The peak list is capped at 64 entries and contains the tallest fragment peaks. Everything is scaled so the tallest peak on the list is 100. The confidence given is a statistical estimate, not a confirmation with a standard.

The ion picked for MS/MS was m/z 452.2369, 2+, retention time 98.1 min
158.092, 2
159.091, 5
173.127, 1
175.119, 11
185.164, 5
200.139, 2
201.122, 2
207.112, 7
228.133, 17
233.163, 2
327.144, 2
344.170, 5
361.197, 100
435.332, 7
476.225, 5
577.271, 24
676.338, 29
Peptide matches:
1. NIVSEWR	uncertain
2. NLVSEWR	uncertain
Leucine and isoleucine cannot be told apart here.
Measured neutral mass: 902.459 Da
Peak assignments (best match):
175.119,y1
361.197,y2
577.271,y4
676.338,y5
228.133,b2
158.092,y1-17
344.170,y2-17
200.139,a2
159.091,immonium W

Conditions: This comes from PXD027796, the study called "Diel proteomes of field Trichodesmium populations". Enzyme: trypsin. The mass spectrometer used for acquisition was Q Exactive HF.